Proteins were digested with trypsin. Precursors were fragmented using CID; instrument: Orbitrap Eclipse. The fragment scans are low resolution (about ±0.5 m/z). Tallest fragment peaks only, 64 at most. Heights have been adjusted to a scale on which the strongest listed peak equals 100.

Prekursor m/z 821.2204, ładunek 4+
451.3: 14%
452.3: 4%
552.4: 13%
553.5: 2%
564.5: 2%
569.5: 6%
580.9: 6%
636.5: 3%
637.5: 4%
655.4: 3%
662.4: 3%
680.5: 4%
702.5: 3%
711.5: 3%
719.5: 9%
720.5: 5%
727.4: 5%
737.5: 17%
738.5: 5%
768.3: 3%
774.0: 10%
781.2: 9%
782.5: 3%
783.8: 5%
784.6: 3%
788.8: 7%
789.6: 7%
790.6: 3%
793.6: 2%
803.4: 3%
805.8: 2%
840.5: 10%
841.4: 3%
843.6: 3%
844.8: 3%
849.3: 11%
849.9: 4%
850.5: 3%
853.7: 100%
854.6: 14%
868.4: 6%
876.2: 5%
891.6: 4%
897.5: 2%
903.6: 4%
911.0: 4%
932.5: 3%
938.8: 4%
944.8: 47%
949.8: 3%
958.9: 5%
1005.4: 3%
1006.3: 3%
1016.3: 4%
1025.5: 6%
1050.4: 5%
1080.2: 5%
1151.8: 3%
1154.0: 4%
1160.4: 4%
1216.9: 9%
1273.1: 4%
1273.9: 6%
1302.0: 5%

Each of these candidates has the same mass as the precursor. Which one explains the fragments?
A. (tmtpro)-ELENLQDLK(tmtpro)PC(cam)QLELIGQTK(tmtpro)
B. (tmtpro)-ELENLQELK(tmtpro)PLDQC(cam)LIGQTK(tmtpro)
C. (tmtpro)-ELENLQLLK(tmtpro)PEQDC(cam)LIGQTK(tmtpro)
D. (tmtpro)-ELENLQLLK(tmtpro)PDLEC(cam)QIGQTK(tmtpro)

Answer: B
b and y ions matched: 13 for A, 20 for B, 15 for C and 13 for D.

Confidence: confident
Ions assigned: [(451.3, "y1"), (452.3, "y1 13C"), (552.4, "y2"), (553.5, "y2 13C"), (662.4, "y3-H2O"), (680.5, "y3"), (719.5, "y4-H2O"), (737.5, "y4"), (738.5, "y4 13C"), (850.5, "y5"), (853.7, "b9^2"), (903.6, "b5"), (1080.2, "b13^2"), (1216.9, "b15^2")]